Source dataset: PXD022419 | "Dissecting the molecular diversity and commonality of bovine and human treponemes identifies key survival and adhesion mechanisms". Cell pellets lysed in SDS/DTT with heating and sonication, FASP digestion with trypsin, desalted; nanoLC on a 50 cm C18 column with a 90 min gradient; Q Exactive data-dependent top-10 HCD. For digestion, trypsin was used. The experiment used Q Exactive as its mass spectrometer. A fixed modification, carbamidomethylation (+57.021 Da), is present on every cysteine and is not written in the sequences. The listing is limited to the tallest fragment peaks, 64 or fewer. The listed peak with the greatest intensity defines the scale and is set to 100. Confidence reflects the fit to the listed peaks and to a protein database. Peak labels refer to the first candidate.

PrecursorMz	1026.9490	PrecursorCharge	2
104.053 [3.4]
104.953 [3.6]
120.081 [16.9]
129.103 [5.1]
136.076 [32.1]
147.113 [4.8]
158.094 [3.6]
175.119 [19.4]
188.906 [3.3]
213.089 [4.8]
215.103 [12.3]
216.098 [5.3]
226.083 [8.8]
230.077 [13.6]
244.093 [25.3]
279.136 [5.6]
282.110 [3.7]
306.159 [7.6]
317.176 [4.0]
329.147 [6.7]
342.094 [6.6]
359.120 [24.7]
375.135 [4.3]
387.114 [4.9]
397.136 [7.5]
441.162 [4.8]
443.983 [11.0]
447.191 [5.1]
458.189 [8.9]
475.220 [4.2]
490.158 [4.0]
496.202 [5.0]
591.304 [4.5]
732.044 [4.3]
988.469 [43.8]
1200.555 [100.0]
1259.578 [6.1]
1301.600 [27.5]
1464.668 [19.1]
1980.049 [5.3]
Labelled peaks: y1 +R = 175.119; y2 +M = 306.159; y4 +WV = 591.304; y7 +SFY = 988.469; y9 +PD = 1200.555; y10 +T = 1301.600; y11 +Y = 1464.668; b2 +VD = 215.103; b3 +N = 329.147; b4 +E = 458.189; y1-NH3 = 158.094; b4-NH3 = 441.162; internal PD = 213.089; internal NE-CO = 216.098; internal NE-H2O = 226.083; internal DN = 230.077; internal NE = 244.093; internal DNE = 359.120; internal NEM = 375.135; internal PDSF = 447.191; internal DNEM = 490.158; imm M = 104.053; imm F = 120.081; imm Y = 136.076
Call: VDNEMYTPDSFYWVMR
Confidence in the match: secure
Molecular formula: C93H129N21O28S2
Mass error: +3.8 ppm
Bonds covered: 10 of 15
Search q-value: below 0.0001
Protein match: Dipeptidase (HMPREF9195_00559, A0AA87NTU3)
Position in protein: 376-391
Order not fixed by the main ion series: V1-D2, P8-D9, S10-Y12, W13-V14